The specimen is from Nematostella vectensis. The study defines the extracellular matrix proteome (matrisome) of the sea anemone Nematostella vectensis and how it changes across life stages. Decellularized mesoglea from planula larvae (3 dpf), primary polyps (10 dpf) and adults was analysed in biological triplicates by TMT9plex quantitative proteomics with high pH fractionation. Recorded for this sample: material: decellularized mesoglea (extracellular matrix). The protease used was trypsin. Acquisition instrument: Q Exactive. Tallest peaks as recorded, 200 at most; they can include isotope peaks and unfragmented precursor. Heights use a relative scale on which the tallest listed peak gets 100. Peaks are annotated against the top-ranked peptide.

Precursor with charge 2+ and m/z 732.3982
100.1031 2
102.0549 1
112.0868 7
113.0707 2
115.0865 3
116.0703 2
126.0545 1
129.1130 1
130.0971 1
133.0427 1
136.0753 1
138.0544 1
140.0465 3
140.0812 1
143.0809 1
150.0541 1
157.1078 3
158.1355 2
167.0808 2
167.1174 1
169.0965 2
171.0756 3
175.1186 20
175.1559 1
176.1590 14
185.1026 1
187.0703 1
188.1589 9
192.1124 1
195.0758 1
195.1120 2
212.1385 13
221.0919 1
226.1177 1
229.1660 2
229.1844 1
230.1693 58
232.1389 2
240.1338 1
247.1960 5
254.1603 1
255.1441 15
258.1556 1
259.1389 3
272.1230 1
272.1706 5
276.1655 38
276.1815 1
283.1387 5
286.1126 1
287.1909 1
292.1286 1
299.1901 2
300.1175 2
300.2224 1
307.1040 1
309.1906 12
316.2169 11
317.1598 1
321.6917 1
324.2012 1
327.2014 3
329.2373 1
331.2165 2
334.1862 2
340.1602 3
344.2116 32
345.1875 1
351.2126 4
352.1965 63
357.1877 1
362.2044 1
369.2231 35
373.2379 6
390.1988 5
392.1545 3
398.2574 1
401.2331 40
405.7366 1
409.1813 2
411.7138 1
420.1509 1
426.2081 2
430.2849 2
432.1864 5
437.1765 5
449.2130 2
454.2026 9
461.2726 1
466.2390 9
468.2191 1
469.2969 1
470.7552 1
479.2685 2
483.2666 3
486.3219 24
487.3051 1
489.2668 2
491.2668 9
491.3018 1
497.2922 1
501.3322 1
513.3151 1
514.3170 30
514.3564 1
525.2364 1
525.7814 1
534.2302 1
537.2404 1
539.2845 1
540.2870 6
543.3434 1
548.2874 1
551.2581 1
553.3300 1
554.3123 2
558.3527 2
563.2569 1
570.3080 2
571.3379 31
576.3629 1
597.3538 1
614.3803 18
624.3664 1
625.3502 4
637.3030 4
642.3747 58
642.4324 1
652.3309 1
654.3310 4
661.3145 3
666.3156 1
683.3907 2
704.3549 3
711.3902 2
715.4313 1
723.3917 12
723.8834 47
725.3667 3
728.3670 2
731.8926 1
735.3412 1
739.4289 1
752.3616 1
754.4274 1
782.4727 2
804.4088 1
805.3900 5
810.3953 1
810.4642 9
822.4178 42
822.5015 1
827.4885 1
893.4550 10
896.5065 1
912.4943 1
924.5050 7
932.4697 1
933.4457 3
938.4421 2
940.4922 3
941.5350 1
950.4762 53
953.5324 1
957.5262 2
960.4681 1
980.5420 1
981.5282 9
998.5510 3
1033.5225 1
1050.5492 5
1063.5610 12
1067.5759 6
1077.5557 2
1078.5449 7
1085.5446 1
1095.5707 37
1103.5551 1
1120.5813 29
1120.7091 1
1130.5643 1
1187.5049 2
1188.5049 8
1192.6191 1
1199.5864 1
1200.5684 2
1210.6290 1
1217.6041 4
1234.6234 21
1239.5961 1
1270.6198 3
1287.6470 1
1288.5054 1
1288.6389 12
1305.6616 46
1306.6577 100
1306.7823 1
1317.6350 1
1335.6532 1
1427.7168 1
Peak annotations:
y1: 175.12
y2: 272.17
y3: 369.22
y4: 483.27
y5: 540.29
y6: 654.33
y7: 725.37
y8: 822.42
y8++: 411.71
y9: 893.46
y10: 950.48
y11: 1063.56
y12: 1120.58
b1: 344.21
b2: 401.23
b3: 514.32
b4: 571.34
b5: 642.37
b6: 739.43
b7: 810.46
b8: 924.51
b9: 981.53
b10: 1095.57
b11: 1192.62
y1-H2O: 157.11
y2-H2O: 254.16
y2-NH3: 255.14
y3-H2O: 351.21
y3-NH3: 352.20
y4-NH3: 466.24
y6-NH3: 637.30
y8-NH3: 805.39
y10-NH3: 933.45
y12-NH3: 1103.56
b3-NH3: 497.29
b4-H2O: 553.33
b4-NH3: 554.31
b5-H2O: 624.37
b5-NH3: 625.35
b10-H2O: 1077.56
b10-NH3: 1078.54
a1: 316.22
a2: 373.24
a3: 486.32
a4: 543.34
a5: 614.38
a7: 782.47
a8: 896.51
a9: 953.53
a10: 1067.58
prec-H2O++: 723.39
prec-NH3++: 723.88
internal PP-CO: 167.12
internal AP: 169.10
internal PP: 195.11
internal GAP: 226.12
internal APA: 240.13
internal PAN: 283.14
internal NGN: 286.11
internal PANG: 340.16
internal PANGN: 454.20
internal PANGNP: 551.26
imm(R-NH3): 112.09
imm(R): 129.11
intact tag: 230.17
Best hit: [TMT6plex]-NGIGAPANGNPPR (confidence 0.99)
Elemental formula: C59[13C]4H103N20[15N]O19; Calculated mass: 1462.7844 Da; Precursor error: -1.7 ppm; Intensity explained: 64%; Bonds covered: 12 of 12; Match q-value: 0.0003; Organism: Nematostella vectensis